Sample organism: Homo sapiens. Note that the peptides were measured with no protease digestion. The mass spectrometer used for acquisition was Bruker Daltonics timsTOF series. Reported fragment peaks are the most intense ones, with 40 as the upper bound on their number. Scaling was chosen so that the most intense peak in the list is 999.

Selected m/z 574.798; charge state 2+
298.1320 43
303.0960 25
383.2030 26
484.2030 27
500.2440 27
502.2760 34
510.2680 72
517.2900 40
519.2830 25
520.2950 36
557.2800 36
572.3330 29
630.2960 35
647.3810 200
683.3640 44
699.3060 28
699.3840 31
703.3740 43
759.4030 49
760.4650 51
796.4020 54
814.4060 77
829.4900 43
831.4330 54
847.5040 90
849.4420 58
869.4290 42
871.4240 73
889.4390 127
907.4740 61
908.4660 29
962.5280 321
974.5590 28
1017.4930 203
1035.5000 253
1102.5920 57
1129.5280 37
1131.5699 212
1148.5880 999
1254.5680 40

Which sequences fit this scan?
1. GEDSLKKMQL - 0.99

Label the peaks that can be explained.
b5-H2O 484.2030, b9-H2O²⁺ 500.2440, y4-NH3 502.2760, y4 519.2830, b6 630.2960, y5 647.3810, y6 760.4650, y7-H2O 829.4900, y7 847.5040, b8-H2O 871.4240, b8 889.4390, y8 962.5280, b9 1017.4930, prec 1148.5880

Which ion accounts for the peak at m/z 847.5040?
The m/z 847.5040 peak is y7, meaning the last 7 residues (SLKKMQL), charge 1+.

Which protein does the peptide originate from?
KH domain-containing RNA-binding protein QKI (QKI, Q96PU8), residues 185 to 194.